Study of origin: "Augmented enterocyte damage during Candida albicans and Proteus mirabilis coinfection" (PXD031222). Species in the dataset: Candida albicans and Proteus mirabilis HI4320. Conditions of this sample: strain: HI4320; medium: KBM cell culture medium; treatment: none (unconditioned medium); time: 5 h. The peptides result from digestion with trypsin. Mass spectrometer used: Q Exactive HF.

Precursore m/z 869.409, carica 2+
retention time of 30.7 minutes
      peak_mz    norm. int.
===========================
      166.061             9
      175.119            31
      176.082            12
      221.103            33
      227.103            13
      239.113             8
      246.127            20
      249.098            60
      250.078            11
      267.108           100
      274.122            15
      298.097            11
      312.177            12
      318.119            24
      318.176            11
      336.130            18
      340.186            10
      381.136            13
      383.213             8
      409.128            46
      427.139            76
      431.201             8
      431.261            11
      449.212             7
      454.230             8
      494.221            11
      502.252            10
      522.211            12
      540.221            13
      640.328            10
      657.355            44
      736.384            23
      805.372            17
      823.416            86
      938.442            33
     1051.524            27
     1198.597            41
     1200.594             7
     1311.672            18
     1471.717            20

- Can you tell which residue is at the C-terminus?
  Arginine, R.

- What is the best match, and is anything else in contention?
  - EHC[Carbamidomethyl]IFLDSPQQAHR (99%)

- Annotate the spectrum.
  b2 267.108
y7 823.416
b3 427.139
b2-H2O 249.098
b3-H2O 409.128
y10 1198.597
y8 938.442
y1 175.119
y9 1051.524
y6 736.384
int C[Carbamidomethyl]I-CO 246.127
y12 1471.717
y11 1311.672
int C[Carbamidomethyl]I 274.122
b4 540.221
y2 312.177
b4-H2O 522.211
int HC[Carbamidomethyl] 298.097
y3 383.213
a2 239.113

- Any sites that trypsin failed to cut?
  Zero missed sites.

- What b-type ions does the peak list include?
  b2, b3 and b4.

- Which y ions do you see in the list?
  y1, y2, y3, y6, y7, y8, y9, y10, y11 and y12.